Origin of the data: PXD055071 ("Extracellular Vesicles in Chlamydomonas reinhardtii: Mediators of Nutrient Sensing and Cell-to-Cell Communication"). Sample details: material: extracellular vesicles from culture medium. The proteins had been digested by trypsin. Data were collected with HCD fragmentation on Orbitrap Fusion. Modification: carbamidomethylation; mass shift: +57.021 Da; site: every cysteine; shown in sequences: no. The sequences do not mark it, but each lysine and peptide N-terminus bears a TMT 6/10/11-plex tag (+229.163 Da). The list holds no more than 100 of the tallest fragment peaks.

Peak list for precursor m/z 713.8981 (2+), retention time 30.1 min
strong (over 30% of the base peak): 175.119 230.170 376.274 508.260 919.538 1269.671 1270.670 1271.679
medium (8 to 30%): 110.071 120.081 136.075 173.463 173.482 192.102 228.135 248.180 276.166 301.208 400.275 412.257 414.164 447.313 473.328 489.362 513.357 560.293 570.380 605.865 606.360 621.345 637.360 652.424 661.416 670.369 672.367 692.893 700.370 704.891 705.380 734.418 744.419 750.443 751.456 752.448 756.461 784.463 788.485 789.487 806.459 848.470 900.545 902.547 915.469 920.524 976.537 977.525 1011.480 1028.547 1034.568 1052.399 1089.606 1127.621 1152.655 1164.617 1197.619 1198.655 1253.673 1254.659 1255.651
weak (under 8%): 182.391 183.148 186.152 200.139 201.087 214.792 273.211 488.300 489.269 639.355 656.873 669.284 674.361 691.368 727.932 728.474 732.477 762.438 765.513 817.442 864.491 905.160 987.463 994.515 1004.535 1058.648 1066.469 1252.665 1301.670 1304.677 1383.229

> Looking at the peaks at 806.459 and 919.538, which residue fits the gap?
The residue mass of leucine or isoleucine (L/I) is 113.084, which matches the gap of 113.079.

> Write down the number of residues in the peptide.
The peptide is 9 residues long.

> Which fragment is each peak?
[(230.170, "tag ion"), (175.119, "y1"), (919.538, "y7"), (508.260, "b2"), (705.380, "precursor-NH3(2+)"), (976.537, "b6"), (848.470, "b5"), (136.075, "immonium Y"), (734.418, "b4"), (1089.606, "b7"), (621.345, "b3"), (1034.568, "y8"), (704.891, "precursor-H2O(2+)"), (806.459, "y6"), (1252.665, "b8")]

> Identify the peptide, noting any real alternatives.
YDLLNQLYR
ID confidence: firm

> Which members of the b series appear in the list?
b2, b3, b4, b5, b6, b7 and b8.

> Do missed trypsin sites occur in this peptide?
The peptide contains none.

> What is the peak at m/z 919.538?
Peak at m/z 919.538, assigned y7: the last 7 residues (LLNQLYR), charge 1+.